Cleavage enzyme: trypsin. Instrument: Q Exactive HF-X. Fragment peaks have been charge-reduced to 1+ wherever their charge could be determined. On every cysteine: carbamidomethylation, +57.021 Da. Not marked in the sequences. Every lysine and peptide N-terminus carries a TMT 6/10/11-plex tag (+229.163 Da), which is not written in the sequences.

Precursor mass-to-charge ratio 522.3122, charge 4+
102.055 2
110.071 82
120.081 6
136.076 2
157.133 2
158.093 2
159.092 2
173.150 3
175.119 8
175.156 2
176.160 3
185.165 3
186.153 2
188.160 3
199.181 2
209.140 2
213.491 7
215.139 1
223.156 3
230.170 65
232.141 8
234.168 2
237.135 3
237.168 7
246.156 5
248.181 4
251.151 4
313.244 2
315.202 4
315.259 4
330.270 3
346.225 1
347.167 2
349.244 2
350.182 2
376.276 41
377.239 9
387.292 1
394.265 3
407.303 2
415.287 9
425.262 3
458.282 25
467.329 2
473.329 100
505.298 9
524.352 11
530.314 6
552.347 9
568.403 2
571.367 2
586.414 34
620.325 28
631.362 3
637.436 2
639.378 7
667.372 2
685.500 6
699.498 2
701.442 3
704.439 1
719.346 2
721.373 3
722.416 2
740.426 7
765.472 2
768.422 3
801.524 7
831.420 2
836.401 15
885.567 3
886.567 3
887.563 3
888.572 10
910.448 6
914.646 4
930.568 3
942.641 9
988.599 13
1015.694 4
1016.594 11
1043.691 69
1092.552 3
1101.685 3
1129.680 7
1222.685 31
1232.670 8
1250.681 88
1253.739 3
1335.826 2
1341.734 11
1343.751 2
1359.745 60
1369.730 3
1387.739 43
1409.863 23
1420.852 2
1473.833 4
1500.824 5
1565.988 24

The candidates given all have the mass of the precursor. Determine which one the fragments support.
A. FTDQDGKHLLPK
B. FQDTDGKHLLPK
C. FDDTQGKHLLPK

Choose B, FQDTDGKHLLPK. Matched b and y ion counts: 11 for A, 13 for B and 10 for C.

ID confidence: 99%
Peak labels: 110.071 (immonium H), 120.081 (immonium F), 223.156 (int HL-CO), 230.170 (cleaved tag), 237.168 (y(2)++), 251.151 (int HL), 349.244 (a(1)), 376.276 (y(1)), 377.239 (b(1)), 387.292 (int GK-CO), 415.287 (int GK), 473.329 (y(2)), 505.298 (b(2)), 530.314 (int DGK), 552.347 (int GKH), 568.403 (y(3)-H2O), 586.414 (y(3)), 620.325 (b(3)), 631.362 (int TDGK), 667.372 (int DGKH), 699.498 (y(4)), 721.373 (b(4)), 836.401 (b(5)), 1222.685 (a(7)), 1232.670 (b(7)-H2O), 1250.681 (b(7)), 1359.745 (a(8)), 1369.730 (b(8)-H2O), 1387.739 (b(8)), 1500.824 (b(9))